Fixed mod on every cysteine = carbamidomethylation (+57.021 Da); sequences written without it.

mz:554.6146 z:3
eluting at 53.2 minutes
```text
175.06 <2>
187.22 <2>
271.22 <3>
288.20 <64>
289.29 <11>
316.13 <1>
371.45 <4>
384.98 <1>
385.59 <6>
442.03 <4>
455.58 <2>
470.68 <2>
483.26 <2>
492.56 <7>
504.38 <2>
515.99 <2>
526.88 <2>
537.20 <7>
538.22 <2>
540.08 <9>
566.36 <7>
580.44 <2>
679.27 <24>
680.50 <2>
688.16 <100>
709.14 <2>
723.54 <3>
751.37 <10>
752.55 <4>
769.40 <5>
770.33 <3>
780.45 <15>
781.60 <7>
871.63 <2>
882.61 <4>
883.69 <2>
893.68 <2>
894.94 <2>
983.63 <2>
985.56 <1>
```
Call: [-17.0265]-QGYGDKHITLYDIR [0.99]
Modified residues: cyclisation to pyroglutamate on the N-terminus; Molecular formula: C75H112N20O23; Calculated mass: 1660.8209 Da; Precursor error: +0.6 ppm; Explained intensity: 80%; Backbone bonds with an ion: 7 of 13; Protein match: Transcription elongation factor SPT6 (SUPT6H, Q7KZ85); Precursor neutral mass: 1660.822 Da; Order not shown by the fragments: Q1-K6, Y11-D12
Peak annotations: y1 = 175.06 | y2-NH3 = 271.22 | y2 = 288.20 | b8++ = 442.03 | b9-H2O++ = 483.26 | y8++ = 515.99 | b10-H2O++ = 540.08 | y4 = 566.36 | y5 = 679.27 | b12++ = 688.16 | b7-H2O = 751.37 | b7-H2O 13C = 752.55 | b7 = 769.40 | b7 13C = 770.33 | y6 = 780.45 | y6 13C = 781.60 | b8 = 882.61 | b8 13C = 883.69

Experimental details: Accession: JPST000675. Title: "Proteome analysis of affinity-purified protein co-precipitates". Species sampled: Homo sapiens. The sample: strain: HEK293T; material: nucleosome/chromatin fraction; extract: affinity purification. The peptides result from digestion with trypsin. Fragment m/z values are accurate only to about 0.5.